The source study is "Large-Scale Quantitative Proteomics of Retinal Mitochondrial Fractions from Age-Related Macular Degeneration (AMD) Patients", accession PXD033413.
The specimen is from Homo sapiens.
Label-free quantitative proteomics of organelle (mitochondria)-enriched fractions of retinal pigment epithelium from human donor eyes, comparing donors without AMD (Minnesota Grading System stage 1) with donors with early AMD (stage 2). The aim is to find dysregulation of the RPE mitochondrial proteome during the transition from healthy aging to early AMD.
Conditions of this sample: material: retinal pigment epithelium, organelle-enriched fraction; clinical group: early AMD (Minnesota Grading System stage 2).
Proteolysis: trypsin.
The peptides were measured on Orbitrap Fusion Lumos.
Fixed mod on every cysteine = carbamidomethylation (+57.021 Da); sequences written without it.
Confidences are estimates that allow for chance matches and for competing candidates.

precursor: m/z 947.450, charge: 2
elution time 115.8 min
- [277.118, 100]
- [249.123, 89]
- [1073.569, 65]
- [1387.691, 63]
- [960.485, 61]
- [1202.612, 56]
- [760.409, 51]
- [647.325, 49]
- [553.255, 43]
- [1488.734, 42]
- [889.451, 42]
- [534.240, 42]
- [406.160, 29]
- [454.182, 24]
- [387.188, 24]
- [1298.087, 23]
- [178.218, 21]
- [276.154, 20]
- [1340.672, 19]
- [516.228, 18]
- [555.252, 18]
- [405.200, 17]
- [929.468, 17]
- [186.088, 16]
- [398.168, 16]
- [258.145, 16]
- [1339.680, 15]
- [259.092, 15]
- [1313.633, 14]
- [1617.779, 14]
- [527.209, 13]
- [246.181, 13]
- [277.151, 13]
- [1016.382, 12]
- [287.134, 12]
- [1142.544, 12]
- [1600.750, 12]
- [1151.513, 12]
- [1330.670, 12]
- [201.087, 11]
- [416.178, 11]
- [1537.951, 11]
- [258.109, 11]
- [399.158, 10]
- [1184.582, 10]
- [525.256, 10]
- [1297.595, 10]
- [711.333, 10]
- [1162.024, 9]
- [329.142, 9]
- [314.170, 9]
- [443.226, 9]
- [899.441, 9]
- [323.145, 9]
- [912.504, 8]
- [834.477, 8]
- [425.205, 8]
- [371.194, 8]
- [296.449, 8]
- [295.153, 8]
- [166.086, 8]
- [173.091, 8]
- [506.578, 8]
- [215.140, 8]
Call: FEETGQELAELLEEEK - 99%
Molecular formula: C82H128N18O33 | Bond coverage: 13 of 15 | Source protein: ADP-ribosylation factor-like protein 3 (ARL3, P36405) | Location: 100-115 | Organism: Homo sapiens | Observed mass: 1892.885 Da
Ion assignments: 173.09 = AE-CO internal, 186.09 = GQ internal, 201.09 = AE internal, 249.12 = a2, 258.11 = QE internal, 258.15 = y2-H2O, 259.09 = EE internal, 276.15 = y2, 277.12 = b2, 287.13 = TGQ internal, 314.17 = ELA internal, 371.19 = QEL internal, 387.19 = y3-H2O, 405.20 = y3, 406.16 = b3, 416.18 = ETGQ internal, 516.23 = y4-H2O, 534.24 = y4, 647.33 = y5, 760.41 = y6, 889.45 = y7, 960.49 = y8, 1073.57 = y9, 1202.61 = y10, 1313.63 = y11-NH3, 1330.67 = y11, 1387.69 = y12, 1488.73 = y13, 1617.78 = y14